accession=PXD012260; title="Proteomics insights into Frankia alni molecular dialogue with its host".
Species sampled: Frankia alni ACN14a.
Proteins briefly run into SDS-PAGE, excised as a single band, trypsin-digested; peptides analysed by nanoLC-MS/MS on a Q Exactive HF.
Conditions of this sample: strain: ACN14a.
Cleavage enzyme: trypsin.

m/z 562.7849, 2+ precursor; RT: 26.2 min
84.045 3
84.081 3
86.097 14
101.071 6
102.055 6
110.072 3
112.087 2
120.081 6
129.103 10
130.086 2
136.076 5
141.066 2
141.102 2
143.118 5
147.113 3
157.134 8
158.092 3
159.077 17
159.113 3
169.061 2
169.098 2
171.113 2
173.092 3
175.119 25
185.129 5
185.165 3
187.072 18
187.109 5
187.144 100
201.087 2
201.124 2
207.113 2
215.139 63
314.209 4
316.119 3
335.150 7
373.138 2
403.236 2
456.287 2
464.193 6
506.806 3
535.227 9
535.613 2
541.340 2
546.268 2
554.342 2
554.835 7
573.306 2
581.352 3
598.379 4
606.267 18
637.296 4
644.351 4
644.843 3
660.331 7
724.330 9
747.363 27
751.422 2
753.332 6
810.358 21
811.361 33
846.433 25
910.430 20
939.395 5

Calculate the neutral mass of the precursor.
The neutral mass is 1123.555 Da, from (m/z − 1.00728) × 2.

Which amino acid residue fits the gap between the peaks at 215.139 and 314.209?
The residue mass of valine (V) is 99.068, which matches the gap of 99.070.

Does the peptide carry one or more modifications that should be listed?
Yes, as follows: oxidation on M7.

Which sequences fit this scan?
1. TLVSSSM(+15.99)IDR: near certain, 99%

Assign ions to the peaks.
| m/z | ion |
|---|---|
| 175.119 | y1 |
| 637.296 | y5 |
| 724.330 | y6 |
| 811.361 | y7 |
| 910.430 | y8 |
| 215.139 | b2 |
| 314.209 | b3 |
| 158.092 | y1-NH3 |
| 660.331 | y6-CH4SO |
| 747.363 | y7-CH4SO |
| 846.433 | y8-CH4SO |
| 187.144 | a2 |
| 159.113 | internal VS-CO |
| 169.098 | internal VS-H2O |
| 187.109 | internal VS |
| 86.097 | L/I immonium |
| 112.087 | R-NH3 immonium |
Likely co-fragmented peptide: DAEGFAAEC(+57.02)R, charge 2, m/z 563.24; its peaks: b2 187.072, y2 335.150, b4 373.138, y3 464.193, y4 535.227, y5 606.267, y6 753.332, y7 810.358, y8 939.395